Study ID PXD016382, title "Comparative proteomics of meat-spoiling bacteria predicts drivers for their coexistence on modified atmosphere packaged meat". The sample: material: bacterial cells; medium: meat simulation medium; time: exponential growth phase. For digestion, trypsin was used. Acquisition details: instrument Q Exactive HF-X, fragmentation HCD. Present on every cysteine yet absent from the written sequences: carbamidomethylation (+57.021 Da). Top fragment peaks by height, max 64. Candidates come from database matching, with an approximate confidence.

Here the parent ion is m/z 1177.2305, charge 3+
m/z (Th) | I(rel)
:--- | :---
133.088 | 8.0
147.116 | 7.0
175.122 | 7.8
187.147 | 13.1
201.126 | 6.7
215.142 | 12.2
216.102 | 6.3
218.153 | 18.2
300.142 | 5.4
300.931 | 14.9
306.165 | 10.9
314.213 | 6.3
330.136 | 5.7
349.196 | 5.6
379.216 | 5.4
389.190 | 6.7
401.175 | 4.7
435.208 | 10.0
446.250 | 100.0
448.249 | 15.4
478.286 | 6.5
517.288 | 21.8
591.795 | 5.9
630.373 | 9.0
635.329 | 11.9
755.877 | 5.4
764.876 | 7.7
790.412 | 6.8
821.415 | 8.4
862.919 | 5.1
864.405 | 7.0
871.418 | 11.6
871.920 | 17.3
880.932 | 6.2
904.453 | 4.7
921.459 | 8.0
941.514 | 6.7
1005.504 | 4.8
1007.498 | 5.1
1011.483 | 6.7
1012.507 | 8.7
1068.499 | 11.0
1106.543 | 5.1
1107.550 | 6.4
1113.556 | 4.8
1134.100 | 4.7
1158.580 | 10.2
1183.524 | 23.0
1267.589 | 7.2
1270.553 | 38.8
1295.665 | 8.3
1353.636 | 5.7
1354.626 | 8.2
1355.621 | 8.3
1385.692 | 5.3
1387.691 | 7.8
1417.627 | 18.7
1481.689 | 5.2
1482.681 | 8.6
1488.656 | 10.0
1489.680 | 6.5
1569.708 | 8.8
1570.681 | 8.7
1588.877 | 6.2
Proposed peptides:
#1 IHQVTTTCATSISQIAAEEAFSN(deam)GFNDSLEMR 90%
Modifications: deamidation on N23
Elemental formula: C148H233N41O55S2
Calculated monoisotopic mass: 3528.6137 Da
Intensity explained: 33%
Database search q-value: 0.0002
What each peak is:
ion	m/z
y1	175.122
y2	306.165
internal-AEE	330.136
b3	379.216
internal-AAEE	401.175
y3	435.208
b4	478.286
b11-H2O^2+	591.795
y5	635.329
b14-H2O^2+	755.877
y7	864.405
y8	1011.483
b9	1012.507
y9	1068.499
b10	1113.556
y10	1183.524
y11	1270.553
b12-H2O	1295.665
y12	1417.627
b28-H2O^2+	1482.681
y13	1488.656